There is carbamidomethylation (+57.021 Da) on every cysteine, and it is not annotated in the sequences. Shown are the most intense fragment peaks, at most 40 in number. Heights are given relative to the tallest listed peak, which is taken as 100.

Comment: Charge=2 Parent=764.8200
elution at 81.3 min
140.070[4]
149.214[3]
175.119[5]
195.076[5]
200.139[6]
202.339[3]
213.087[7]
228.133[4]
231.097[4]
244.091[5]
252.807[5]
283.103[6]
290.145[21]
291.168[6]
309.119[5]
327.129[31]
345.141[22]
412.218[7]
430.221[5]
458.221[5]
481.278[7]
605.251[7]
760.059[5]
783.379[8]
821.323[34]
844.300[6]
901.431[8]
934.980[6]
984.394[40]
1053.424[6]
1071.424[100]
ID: ETNISYSQ[+0.9840]EADDR
Probability: 99%
Mods: deamidation on Q8
Calculated monoisotopic mass: 1527.6325 Da
Explained intensity: 75%
Backbone bonds with an ion: 9 of 12
Ions assigned: {"y1": 175.119, "y2": 290.145, "y5": 605.251, "y7": 821.323, "y8": 984.394, "y9": 1071.424, "b2": 231.097, "b3": 345.141, "b4": 458.221, "b9": 1053.424, "b2-H2O": 213.087, "b3-H2O": 327.129, "NI-CO internal": 200.139, "NI internal": 228.133}

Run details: The sample was taken from Homo sapiens. Conditions of this sample: strain: U2OS; material: whole cell lysate; method: SILAC (light vs heavy arginine), Q Exactive Top10 DDA. Protease: trypsin. The fragmentation method was HCD.